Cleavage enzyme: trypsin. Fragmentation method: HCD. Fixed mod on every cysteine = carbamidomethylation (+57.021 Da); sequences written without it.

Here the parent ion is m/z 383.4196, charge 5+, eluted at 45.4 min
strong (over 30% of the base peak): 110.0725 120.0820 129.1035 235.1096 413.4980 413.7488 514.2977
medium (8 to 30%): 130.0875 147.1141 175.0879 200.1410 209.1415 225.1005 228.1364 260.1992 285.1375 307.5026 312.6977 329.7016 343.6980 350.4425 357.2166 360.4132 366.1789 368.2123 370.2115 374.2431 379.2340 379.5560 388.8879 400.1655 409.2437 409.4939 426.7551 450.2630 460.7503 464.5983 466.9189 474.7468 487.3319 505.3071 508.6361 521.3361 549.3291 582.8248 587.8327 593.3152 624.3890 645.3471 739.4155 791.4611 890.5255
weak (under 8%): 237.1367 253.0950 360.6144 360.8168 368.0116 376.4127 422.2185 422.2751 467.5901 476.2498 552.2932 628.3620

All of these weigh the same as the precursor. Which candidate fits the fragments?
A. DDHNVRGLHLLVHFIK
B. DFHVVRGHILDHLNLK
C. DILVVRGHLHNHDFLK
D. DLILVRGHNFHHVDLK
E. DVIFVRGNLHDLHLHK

B, peptide DFHVVRGHILDHLNLK.

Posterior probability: 99%
Fragment assignments:
immonium H	110.0725
a2	235.1096
immonium F	120.0820
y1-H2O	129.1035
y3	374.2431
y7++	426.7551
y1-NH3	130.0875
y1	147.1141
y4	487.3319
b11++	645.3471
y6++	370.2115
y5++	312.6977
b3	400.1655
y2	260.1992
b8++	474.7468
int VRGH	450.2630
int LN-CO	200.1410
int FH	285.1375
y6	739.4155
int LN	228.1364
y15^5	360.4132
y3-NH3	357.2166
y13+++	505.3071
y5	624.3890
y15-H2O++	890.5255
b10++	587.8327
int DH-CO	225.1005
int HV-CO	209.1415
int LDH	366.1789
y15^5 isotope	360.6144
int HV	237.1367
b12+++	476.2498
int DH	253.0950
y15^5 2nd isotope	360.8168